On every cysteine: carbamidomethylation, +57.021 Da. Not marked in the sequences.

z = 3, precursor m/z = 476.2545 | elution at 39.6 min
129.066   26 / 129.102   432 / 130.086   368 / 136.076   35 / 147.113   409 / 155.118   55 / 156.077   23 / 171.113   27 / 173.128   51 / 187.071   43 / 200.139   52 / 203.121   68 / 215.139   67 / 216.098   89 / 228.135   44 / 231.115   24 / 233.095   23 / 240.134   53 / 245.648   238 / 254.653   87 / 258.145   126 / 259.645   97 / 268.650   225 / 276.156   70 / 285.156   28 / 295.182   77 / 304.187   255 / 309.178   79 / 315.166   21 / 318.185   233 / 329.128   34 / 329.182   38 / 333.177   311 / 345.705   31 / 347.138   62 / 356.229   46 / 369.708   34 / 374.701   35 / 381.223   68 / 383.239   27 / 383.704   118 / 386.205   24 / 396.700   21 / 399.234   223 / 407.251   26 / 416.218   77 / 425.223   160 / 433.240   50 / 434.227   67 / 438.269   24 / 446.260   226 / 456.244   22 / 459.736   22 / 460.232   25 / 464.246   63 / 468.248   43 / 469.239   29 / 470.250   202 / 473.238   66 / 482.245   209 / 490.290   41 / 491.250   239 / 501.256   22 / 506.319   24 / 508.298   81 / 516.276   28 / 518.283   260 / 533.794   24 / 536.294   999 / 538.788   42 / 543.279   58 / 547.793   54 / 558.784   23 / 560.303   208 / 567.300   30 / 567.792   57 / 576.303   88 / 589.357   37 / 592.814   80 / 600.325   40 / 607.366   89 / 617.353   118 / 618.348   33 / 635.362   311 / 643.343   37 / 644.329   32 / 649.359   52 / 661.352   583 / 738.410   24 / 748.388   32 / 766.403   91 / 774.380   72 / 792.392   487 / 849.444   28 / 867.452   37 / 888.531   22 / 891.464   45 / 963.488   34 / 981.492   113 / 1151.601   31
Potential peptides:
1. ELRHVMTNLGEK (99%)
Chemical formula: C60H103N19O19S
Monoisotopic mass: 1425.7398 Da
Precursor mass error: +1.3 ppm
Share of listed intensity explained: 84%
Organism: Trichoplusia ni
Termini: one end was not made by the enzyme
Order taken from the database: none
Fragment assignments:
y1-H2O: 129.102
y1-NH3: 130.086
y1: 147.113
int(LG): 171.113
int(GE): 187.071
int(NL-CO): 200.139
int(VM-CO): 203.121
a2: 215.139
int(TN): 216.098
int(NL): 228.135
int(VM): 231.115
int(MT): 233.095
y2-H2O: 258.145
b4-H2O++: 259.645
b4++: 268.650
y2: 276.156
int(NLG): 285.156
b5-H2O++: 309.178
y3-H2O: 315.166
b5++: 318.185
int(MTN-H2O): 329.128
int(TNL): 329.182
y3: 333.177
int(MTN): 347.138
b6-H2O++: 374.701
b3-H2O: 381.223
b6++: 383.704
int(TNLG): 386.205
y7++: 396.700
b3: 399.234
int(LRH): 407.251
b7-H2O++: 425.223
y11+++: 433.240
b7++: 434.227
y4: 446.260
parent-H2O+++: 470.250
b8-H2O++: 482.245
b8++: 491.250
int(LRHV): 506.319
a4: 508.298
b4-H2O: 518.283
b4: 536.294
b9-H2O++: 538.788
y5-NH3: 543.279
b9++: 547.793
y5: 560.303
b10-H2O++: 567.300
b10-NH3++: 567.792
b10++: 576.303
y10++: 592.814
a5: 607.366
b5-H2O: 617.353
b5: 635.362
y6-H2O: 643.343
y6-NH3: 644.329
y11++: 649.359
y6: 661.352
a6: 738.410
b6-H2O: 748.388
b6: 766.403
y7-H2O: 774.380
y7: 792.392
b7-H2O: 849.444
b7: 867.452
y8: 891.464
b8-H2O: 963.488
b8: 981.492
b10: 1151.601

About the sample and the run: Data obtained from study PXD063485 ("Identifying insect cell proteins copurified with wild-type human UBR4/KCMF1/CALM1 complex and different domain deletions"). The origin of the sample is Trichoplusia ni. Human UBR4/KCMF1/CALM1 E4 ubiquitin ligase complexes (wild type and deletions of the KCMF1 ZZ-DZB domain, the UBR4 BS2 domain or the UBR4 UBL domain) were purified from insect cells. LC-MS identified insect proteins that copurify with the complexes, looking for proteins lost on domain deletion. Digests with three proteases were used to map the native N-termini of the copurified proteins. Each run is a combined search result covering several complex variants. Protein cleavage by trypsin. Acquisition details: instrument Orbitrap Exploris 480, fragmentation HCD.